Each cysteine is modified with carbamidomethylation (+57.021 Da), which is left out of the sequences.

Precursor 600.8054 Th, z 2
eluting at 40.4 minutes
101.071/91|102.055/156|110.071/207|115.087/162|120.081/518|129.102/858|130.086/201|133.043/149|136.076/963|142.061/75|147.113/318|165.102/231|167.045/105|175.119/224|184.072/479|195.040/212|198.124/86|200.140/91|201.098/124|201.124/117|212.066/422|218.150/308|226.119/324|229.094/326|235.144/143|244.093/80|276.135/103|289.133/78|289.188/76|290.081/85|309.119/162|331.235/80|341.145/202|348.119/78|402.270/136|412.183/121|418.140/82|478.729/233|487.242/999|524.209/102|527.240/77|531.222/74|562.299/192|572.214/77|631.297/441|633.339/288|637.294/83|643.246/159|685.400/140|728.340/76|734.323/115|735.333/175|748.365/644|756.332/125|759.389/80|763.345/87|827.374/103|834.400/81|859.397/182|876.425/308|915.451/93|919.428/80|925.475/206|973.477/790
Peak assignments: 101.071 is imm. Q, 102.055 is imm. E, 110.071 is imm. H, 120.081 is imm. F, 129.102 is y1-H2O, 130.086 is y1-NH3, 147.113 is y1, 200.140 is y2-H2O, 201.124 is y2-NH3, 218.150 is y2, 276.135 is b2, 289.188 is y3, 402.270 is y4, 925.475 is y9
Candidate: FQDAAEHIAAK (99%)
Monoisotopic mass: 1199.5935 Da
Matched intensity: 24%
Cleavages seen: 5 of 10
Protein: PH domain-containing protein (DPMN_097351, A0A9D4LCT7)
Protein positions: 127-137
Neutral mass: 1199.596 Da
Likely also present: NNPQDACALAK/2 at m/z 601.28, with 229.094 is b2, 331.235 is y3, 562.299 is y5, 633.339 is y6, 748.365 is y7, 876.425 is y8, 973.477 is y9

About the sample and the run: Sample organism: Dreissena rostriformis bugensis. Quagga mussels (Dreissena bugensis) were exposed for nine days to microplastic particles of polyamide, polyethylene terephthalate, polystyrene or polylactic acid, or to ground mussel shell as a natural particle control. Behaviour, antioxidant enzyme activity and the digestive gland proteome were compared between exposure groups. The sample: material: digestive gland. Peptides were produced with trypsin as the protease. Mass spectrometer: Q Exactive HF-X.